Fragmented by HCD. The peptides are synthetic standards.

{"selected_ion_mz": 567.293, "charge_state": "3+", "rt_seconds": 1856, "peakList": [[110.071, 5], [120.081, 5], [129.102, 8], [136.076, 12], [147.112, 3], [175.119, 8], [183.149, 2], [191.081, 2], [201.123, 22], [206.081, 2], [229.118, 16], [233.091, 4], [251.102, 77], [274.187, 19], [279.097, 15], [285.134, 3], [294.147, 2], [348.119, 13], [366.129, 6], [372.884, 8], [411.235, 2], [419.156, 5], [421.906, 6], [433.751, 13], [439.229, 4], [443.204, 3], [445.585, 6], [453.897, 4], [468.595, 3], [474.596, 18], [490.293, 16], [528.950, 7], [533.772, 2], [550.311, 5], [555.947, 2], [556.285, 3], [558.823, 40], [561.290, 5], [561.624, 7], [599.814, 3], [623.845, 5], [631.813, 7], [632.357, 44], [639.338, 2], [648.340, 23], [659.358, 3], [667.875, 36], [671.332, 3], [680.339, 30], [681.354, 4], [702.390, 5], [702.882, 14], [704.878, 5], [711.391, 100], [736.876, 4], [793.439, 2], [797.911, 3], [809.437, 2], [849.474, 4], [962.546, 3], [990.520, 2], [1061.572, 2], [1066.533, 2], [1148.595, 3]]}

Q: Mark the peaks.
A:
y1+	175.119
y2+	274.187
y7++	433.751
y8++	490.293
y9++	558.823
y10++	632.357
y11++	667.875
y11+++	445.585
y12++	711.391
y12+++	474.596
y13+++	528.950
b2+	279.097
b3+	366.129
y7-NH3+	849.474
y8-NH3+	962.546
y9-NH3++	550.311
y10-NH3++	623.845
y11-NH3++	659.358
y12-H2O++	702.390
y12-NH3++	702.882
b3-H2O+	348.119
b4-H2O+	419.156
a2+	251.102
precursor-H2O+++	561.290
precursor-NH3+++	561.624
int EV-CO	201.123
int EV	229.118
int FH	285.134
int SAFH	443.204
imm H	110.071
imm F	120.081
imm Y	136.076

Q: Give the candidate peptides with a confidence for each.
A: DYSAFHLGHLREVR
How sure: confident, 99%